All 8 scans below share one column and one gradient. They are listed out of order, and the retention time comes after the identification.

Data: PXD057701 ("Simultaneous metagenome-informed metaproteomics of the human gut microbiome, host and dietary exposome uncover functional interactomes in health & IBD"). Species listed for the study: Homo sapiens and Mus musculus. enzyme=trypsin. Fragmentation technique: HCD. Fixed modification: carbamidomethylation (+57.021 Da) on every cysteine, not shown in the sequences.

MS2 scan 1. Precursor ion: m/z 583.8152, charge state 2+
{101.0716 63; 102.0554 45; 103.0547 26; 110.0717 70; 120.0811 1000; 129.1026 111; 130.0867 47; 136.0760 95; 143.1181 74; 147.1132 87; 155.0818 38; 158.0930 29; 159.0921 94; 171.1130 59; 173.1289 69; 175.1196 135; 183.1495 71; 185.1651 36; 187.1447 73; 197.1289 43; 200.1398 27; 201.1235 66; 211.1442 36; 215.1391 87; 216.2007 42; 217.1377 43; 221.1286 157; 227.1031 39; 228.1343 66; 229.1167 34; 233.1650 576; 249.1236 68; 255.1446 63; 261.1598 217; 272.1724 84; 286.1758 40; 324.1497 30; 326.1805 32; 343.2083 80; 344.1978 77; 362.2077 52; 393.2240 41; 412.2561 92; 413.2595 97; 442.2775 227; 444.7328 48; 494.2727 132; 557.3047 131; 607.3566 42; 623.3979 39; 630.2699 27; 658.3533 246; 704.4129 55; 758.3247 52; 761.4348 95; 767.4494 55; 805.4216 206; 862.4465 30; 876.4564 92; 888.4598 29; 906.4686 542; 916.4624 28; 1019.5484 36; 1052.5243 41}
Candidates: {"FLTFTDVAPR": "high, 99%"}
Peak identities:
ion	m/z
y1	175.1196
y2	272.1724
y3	343.2083
y4	442.2775
y5	557.3047
y6	658.3533
y7	805.4216
y8	906.4686
y9	1019.5484
b2	261.1598
b3	362.2077
y1-NH3	158.0930
y2-NH3	255.1446
y3-NH3	326.1805
y8-H2O	888.4598
y8-H2O^2	444.7328
b3-H2O	344.1978
a2	233.1650
int. VA-CO	143.1181
int. VA	171.1130
int. LT-CO	187.1447
int. LT-H2O	197.1289
int. LT	215.1391
int. TF-CO	221.1286
int. TF	249.1236
immonium F	120.0811
Apparently also in the isolation window: FSHSGNQLDGPITAFR/3 at m/z 582.96, with y3 393.2240, y4 494.2727, y5 607.3566, y6 704.4129, b7 758.3247, y7 761.4348, y8 876.4564
Retention time: 69.1 min

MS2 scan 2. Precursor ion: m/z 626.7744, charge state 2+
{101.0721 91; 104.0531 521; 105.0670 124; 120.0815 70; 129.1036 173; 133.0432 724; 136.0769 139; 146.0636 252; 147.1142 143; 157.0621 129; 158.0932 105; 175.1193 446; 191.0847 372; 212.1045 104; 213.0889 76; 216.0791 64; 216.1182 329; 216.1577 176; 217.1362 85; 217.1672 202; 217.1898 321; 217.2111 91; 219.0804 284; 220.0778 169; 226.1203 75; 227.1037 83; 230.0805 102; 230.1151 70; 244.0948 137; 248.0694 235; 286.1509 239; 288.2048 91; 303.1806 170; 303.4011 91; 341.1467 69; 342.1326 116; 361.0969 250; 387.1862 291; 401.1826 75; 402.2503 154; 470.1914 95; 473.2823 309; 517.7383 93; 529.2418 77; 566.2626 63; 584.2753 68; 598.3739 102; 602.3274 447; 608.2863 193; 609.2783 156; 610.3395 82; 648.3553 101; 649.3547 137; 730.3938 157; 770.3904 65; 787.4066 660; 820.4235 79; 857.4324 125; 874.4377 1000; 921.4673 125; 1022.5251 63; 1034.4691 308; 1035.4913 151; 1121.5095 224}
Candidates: {"MSCSGQEANLR": "high, 99%"}
Peak identities:
ion	m/z
y1	175.1193
y2	288.2048
y3	402.2503
y4	473.2823
y5	602.3274
y6	730.3938
y7	787.4066
y8	874.4377
y9	1034.4691
y9^2	517.7383
y10	1121.5095
b2	219.0804
y1-NH3	158.0932
y7-NH3	770.3904
b3-H2O	361.0969
a2	191.0847
int. SC-CO	220.0778
int. SC	248.0694
immonium Q	101.0721
immonium M	104.0531
immonium C(cam)	133.0432
Retention time: 21.7 min

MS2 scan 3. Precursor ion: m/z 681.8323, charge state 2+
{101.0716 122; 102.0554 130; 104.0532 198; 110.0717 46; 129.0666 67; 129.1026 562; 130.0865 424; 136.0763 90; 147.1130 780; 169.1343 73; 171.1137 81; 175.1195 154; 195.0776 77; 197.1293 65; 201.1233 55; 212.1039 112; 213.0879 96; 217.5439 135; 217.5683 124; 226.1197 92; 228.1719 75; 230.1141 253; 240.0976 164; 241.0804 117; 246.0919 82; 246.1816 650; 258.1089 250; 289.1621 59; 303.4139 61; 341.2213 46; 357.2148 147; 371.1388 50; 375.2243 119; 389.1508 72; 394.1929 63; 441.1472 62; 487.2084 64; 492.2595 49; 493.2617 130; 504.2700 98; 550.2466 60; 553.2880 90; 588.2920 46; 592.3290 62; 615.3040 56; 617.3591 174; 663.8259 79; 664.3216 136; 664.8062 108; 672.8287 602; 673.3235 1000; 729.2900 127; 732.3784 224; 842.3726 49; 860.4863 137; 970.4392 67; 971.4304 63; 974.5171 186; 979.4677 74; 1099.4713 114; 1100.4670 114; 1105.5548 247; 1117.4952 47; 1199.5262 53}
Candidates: {"QEMNKDLEEVK": "high, 99%"}
Peak identities:
ion	m/z
y1	147.1130
y2	246.1816
y3	375.2243
y4	504.2700
y5	617.3591
y6	732.3784
y7	860.4863
y8	974.5171
y9	1105.5548
y9^2	553.2880
b2	258.1089
b3	389.1508
b9	1117.4952
y1-H2O	129.1026
y1-NH3	130.0865
y2-H2O	228.1719
y3-H2O	357.2148
b2-H2O	240.0976
b2-NH3	241.0804
b3-H2O	371.1388
b6-NH3	729.2900
b7-NH3	842.3726
b8-H2O	970.4392
b8-NH3	971.4304
b9-H2O	1099.4713
b9-NH3	1100.4670
b9-H2O^2	550.2466
b10-NH3	1199.5262
a1	101.0716
a2	230.1141
p-H2O^2	672.8287
p-NH3^2	673.3235
int. MN	246.0919
immonium E	102.0554
immonium M	104.0532
Retention time: 27.3 min

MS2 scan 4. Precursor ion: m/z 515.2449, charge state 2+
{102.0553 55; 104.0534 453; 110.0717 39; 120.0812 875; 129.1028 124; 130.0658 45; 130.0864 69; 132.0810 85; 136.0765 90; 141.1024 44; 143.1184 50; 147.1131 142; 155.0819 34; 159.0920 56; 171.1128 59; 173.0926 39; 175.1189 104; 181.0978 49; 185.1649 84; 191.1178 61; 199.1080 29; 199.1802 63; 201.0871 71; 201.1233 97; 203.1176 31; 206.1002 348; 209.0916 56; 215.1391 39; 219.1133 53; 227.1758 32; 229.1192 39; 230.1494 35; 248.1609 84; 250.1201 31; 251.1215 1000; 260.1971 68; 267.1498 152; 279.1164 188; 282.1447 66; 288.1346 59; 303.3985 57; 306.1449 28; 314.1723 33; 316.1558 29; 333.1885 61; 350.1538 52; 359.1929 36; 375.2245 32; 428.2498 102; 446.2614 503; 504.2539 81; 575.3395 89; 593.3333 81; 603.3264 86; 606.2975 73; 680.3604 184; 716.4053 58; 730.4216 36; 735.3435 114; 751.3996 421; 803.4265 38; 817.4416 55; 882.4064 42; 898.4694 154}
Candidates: {"FFESWGTR": "high, 98%"}
Peak identities:
ion	m/z
y1	175.1189
y3	333.1885
y5	606.2975
y6	735.3435
y7	882.4064
a2	267.1498
immonium E	102.0553
immonium F	120.0812
immonium W	159.0920
Apparently also in the isolation window: MFASFPTTK/2 at m/z 515.26, with y1 147.1131, y2 248.1609, b2 279.1164, b3 350.1538, y4 446.2614, y5 593.3333, y6 680.3604, y7 751.3996, y8 898.4694
Retention time: 56.9 min

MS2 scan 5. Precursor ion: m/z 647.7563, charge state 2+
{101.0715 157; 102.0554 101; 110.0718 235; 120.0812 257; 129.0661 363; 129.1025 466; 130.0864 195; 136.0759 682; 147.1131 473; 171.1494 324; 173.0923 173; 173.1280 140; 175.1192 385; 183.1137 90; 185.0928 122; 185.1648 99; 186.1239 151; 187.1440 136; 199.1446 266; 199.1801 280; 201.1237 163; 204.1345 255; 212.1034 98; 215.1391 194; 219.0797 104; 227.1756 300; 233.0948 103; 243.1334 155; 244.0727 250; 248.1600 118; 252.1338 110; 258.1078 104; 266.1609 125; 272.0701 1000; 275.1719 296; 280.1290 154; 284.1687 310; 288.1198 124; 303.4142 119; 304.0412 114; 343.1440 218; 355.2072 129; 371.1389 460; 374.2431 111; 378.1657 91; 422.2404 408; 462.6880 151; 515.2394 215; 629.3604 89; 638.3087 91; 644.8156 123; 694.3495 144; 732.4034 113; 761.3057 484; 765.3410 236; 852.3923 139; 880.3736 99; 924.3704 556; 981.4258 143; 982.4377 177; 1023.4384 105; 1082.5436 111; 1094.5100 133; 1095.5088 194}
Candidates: {"(pyro)-QCVYDMCAHK": "high, 99%"}
Peak identities:
ion	m/z
y1	147.1131
y2	284.1687
y3	355.2072
y4	515.2394
y6	761.3057
y7	924.3704
y7^2	462.6880
y8	1023.4384
b2	272.0701
b3	371.1389
y1-H2O	129.1025
y1-NH3	130.0864
y2-H2O	266.1609
a2	244.0727
a3	343.1440
int. VYD	378.1657
immonium Q	101.0715
immonium H	110.0718
immonium Y	136.0759
Retention time: 38.8 min

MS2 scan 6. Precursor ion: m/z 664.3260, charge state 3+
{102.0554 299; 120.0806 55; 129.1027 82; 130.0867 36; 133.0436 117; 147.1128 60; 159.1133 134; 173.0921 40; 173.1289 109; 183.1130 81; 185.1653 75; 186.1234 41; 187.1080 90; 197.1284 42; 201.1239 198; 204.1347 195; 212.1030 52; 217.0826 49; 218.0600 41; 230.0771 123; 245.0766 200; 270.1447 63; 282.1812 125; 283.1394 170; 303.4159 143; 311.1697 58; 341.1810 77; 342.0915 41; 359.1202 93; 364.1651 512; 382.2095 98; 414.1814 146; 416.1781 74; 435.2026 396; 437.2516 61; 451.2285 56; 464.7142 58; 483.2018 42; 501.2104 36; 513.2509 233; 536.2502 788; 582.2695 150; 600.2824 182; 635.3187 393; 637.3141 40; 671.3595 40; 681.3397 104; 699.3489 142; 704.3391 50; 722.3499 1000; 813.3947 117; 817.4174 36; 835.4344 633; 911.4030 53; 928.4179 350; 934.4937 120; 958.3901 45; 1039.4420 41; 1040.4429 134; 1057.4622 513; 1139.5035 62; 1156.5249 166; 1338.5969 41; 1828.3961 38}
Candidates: {"VPNAMSVNDEVLSVTACGK": "fairly high, 90%", "PVNAMSVNDEVLSVTACGK": "very low, 10%"}
These differ by one swap of neighbours.
Peak identities (top candidate):
ion	m/z
y1	147.1128
y2	204.1347
y3	364.1651
y4	435.2026
y5	536.2502
y6	635.3187
y7	722.3499
y8	835.4344
b2	197.1284
b3	311.1697
b4	382.2095
b5	513.2509
b6	600.2824
b7	699.3489
b8	813.3947
b9	928.4179
b10	1057.4622
b11	1156.5249
y1-H2O	129.1027
y1-NH3	130.0867
y2-H2O	186.1234
y2-NH3	187.1080
y7-H2O	704.3391
y8-H2O	817.4174
b6-H2O	582.2695
b7-H2O	681.3397
b10-H2O	1039.4420
b10-NH3	1040.4429
b11-NH3	1139.5035
a7	671.3595
int. TA	173.0921
int. LS-CO	173.1289
int. LS-H2O	183.1130
int. LS	201.1239
int. PN	212.1030
int. DE-CO	217.0826
int. CG	218.0600
int. ND	230.0771
int. DE	245.0766
int. PNA	283.1394
int. NDE	359.1202
int. PNAM	414.1814
int. SVND	416.1781
int. PNAMS	501.2104
immonium E	102.0554
immonium C(cam)	133.0436
Retention time: 67.2 min

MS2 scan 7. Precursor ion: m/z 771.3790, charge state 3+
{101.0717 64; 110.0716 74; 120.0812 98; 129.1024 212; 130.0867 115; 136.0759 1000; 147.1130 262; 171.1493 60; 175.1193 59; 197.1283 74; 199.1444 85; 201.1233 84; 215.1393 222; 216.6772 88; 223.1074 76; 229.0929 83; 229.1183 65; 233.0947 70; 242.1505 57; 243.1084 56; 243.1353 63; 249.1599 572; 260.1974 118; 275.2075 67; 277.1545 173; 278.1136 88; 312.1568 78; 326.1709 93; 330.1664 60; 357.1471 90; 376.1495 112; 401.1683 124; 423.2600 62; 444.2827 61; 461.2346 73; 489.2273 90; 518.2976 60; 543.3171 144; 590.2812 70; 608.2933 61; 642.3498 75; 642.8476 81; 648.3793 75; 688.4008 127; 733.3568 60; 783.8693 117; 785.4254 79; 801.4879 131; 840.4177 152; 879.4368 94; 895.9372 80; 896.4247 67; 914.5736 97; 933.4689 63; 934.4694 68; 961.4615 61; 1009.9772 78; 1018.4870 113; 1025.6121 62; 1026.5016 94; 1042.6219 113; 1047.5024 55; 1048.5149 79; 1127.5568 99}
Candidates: {"LYNNQISNTHTFCAGPAYLK": "high, 99%"}
Peak identities:
ion	m/z
y1	147.1130
y2	260.1974
y3	423.2600
y6	648.3793
y8	879.4368
y9	1026.5016
y10	1127.5568
y14^2	783.8693
y15^2	840.4177
y17^2	961.4615
y18^2	1018.4870
b2	277.1545
b9	1048.5149
y1-H2O	129.1024
y1-NH3	130.0867
y16-NH3^2	895.9372
y18-NH3^2	1009.9772
a2	249.1599
int. IS	201.1233
int. NN	229.0929
int. QI	242.1505
int. NQ	243.1084
int. YN	278.1136
immonium Q	101.0717
immonium H	110.0716
immonium F	120.0812
immonium Y	136.0759
Retention time: 56.5 min

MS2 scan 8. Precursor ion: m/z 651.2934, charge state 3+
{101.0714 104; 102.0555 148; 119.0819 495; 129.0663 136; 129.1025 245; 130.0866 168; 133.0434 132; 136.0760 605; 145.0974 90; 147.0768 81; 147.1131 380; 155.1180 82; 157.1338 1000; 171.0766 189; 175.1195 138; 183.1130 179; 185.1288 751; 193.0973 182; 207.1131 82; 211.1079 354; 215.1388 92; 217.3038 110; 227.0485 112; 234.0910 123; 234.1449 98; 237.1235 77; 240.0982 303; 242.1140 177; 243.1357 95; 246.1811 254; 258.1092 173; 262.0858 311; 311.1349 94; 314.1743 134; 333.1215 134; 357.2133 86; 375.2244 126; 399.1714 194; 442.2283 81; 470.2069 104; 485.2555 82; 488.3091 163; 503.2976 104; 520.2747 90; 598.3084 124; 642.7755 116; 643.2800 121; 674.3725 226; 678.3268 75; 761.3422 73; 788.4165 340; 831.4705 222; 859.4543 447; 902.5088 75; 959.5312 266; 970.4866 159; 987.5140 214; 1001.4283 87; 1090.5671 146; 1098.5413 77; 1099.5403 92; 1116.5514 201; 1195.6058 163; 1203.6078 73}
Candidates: {"TCAYTCPDINHVTANSK": "high, 99%"}
Peak identities:
ion	m/z
y1	147.1131
y2	234.1449
y5	520.2747
y11	1195.6058
y11^2	598.3084
y12^2	678.3268
b2	262.0858
b3	333.1215
y1-H2O	129.1025
y1-NH3	130.0866
a2	234.0910
immonium C(cam)	133.0434
immonium Y	136.0760
Apparently also in the isolation window: ALEQANGELEVK/2 at m/z 650.84, with b2 185.1288, y2 246.1811, y3 375.2244, b4 442.2283, y4 488.3091, y6 674.3725, y7 788.4165, y8 859.4543, y9 987.5140, y10 1116.5514
Retention time: 37.6 min